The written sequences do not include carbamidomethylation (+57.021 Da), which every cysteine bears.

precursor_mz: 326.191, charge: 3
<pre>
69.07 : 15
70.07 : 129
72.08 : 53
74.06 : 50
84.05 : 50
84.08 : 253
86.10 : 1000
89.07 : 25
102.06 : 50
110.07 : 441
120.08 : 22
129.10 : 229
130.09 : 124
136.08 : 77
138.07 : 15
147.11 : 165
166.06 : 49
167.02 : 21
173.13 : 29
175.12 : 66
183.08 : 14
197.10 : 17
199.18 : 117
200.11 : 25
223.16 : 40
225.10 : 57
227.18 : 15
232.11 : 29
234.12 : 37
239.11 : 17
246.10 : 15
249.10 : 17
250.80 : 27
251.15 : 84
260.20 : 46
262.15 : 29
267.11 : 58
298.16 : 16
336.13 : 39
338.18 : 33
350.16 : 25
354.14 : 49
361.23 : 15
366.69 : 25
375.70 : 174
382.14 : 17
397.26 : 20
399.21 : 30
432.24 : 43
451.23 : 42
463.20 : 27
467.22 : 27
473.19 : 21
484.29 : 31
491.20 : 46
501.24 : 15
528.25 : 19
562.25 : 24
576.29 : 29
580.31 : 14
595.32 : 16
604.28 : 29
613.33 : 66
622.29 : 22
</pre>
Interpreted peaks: {"y1": 147.11, "y1++": 74.06, "y2": 260.20, "y3": 397.26, "y4": 484.29, "y5": 613.33, "y6++": 375.70, "y6+++": 250.80, "y7++": 432.24, "b2": 227.18, "b5": 580.31, "y1-H2O": 129.10, "y1-NH3": 130.09, "y5-H2O": 595.32, "y5-H2O++": 298.16, "y6-H2O++": 366.69, "a2": 199.18, "internal-SH-CO": 197.10, "internal-LH-CO": 223.16, "internal-SH": 225.10, "internal-HE-CO": 239.11, "internal-HE-H2O": 249.10, "internal-LH": 251.15, "internal-HE": 267.11, "internal-HES-H2O": 336.13, "internal-SHL": 338.18, "internal-HES": 354.14, "internal-LHES": 467.22, "internal-HESH": 491.20, "E-H2O immonium": 84.05, "K-NH3 immonium": 84.08, "L/I immonium": 86.10, "E immonium": 102.06, "H immonium": 110.07}
First choice: LLHESHLK
How sure: confident, 99%
Modifications: none | Elemental formula: C44H73N13O12 | Species: Mus musculus | Neutral mass: 975.551 Da | Order not fixed by the main ion series: none

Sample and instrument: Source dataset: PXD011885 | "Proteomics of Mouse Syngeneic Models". The material is from Mus musculus. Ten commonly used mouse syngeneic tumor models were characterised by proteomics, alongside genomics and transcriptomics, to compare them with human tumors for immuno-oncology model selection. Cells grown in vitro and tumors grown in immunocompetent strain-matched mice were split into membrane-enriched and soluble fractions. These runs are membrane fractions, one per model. Conditions of this sample: strain: 4T1; tumor type: breast cancer; extract: membrane-enriched fraction. Digestion enzyme: trypsin. The measurements used Q Exactive as the mass spectrometer and HCD for fragmentation.